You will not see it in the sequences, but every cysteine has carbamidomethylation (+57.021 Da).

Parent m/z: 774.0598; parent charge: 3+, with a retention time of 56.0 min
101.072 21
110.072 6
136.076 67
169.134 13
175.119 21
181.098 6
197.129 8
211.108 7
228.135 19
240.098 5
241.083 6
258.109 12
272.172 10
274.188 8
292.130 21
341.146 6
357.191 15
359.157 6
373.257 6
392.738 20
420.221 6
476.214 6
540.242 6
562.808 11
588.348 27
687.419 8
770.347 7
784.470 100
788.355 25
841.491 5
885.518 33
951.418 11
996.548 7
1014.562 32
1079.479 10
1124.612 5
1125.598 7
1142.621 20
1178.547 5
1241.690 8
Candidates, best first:
1. NK[GG]DGTSAYQVQETPVSQVVR, probability 0.99
Formula: C97H158N30O36 | Monoisotopic mass: 2319.1455 Da | Mass error: +5.2 ppm | Backbone bonds with an ion: 13 of 19 | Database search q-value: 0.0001 | Protein match: NEDD4-binding protein 2 (N4BP2, Q86UW6) | Protein positions: 413-432 | Observed mass: 2319.158 Da | Order taken from the database: N1-K2, D3-A7, S16-Q17
Interpreted peaks: 101.072 imm(Q); 136.076 imm(Y); 169.134 int. PV-CO; 175.119 y1; 197.129 int. PV; 228.135 int. QV; 240.098 int. QE-H2O; 258.109 int. QE; 274.188 y2; 292.130 int. YQ; 341.146 int. QET-H2O; 357.191 b2; 359.157 int. QET; 373.257 y3; 392.738 y7^2+; 476.214 b8^2+; 540.242 b9^2+; 562.808 y10-H2O^2+; 588.348 y5; 687.419 y6; 770.347 b7-H2O; 784.470 y7; 788.355 b7; 885.518 y8; 951.418 b8; 996.548 y9-H2O; 1014.562 y9; 1079.479 b9; 1124.612 y10-H2O; 1125.598 y10-NH3; 1142.621 y10; 1178.547 b10; 1241.690 y11

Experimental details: This one is from Homo sapiens. Lysis in SDC buffer, reduction/alkylation, trypsin/LysC digestion; basic reversed-phase fractionation into 96 fractions concatenated into pools; K-ε-GG antibody diGly enrichment; nanoLC (50 cm C18) on Q Exactive HF-X, DDA Top12 HCD for library. Conditions of this sample: strain: U2OS; material: cells; treatment: MG132 (proteasome inhibitor); dose: 10 µM; time: 4 h; medium: DMEM with 10% fetal bovine serum; extract: diGly (K-ε-GG) antibody enrichment; fraction: pool P2. Proteins were subjected to digestion with trypsin. Fragmentation by HCD.